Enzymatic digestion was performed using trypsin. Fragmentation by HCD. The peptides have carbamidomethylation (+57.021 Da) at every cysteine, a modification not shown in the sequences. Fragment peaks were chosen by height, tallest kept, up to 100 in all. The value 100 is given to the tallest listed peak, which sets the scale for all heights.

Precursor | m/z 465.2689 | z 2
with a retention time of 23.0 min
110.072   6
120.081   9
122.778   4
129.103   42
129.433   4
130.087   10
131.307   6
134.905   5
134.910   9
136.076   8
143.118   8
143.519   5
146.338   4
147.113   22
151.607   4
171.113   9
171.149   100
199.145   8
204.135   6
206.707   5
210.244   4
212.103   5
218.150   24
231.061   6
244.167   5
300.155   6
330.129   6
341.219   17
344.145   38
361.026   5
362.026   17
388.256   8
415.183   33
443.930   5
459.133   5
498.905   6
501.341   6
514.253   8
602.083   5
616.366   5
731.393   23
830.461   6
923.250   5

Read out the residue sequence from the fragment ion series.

The uncharged mass of the precursor at m/z 465.2689 (2+) is 928.523 Da.

y ions in order from the C-terminus, measured from water plus a proton (19.018):
y1 147.113: +128.095 = K
y2 218.150: +71.037 = A
y4 388.256: +170.106 = tentatively A + V, or G + L/I, order unknown
y5 501.341: +113.085 = L/I
y6 616.366: +115.025 = D
y7 731.393: +115.027 = D
y8 830.461: +99.068 = V
Subtracting the last y ion from MH+: 99.07 = V

The steps fix VVDDL(170.106 Da)AK, where a mass stands for residues that they leave open. L = Leu or Ile.

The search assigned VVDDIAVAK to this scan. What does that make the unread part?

The gap of 170.106 is AV, calculated 170.106.
The whole peptide comes to 928.523 Da, against 928.523 measured.

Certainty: 0.99
Ions assigned: y1-H2O (129.103); y1-NH3 (130.087); internal AV-CO (143.118); y1 (147.113); internal AV (171.113); a2 (171.149); b2 (199.145); y2 (218.150); internal DD (231.061); internal DIA (300.155); internal VDD (330.129); internal DDI (344.145); y4 (388.256); internal DDIA (415.183); y5 (501.341); y6 (616.366); y7 (731.393); y8 (830.461)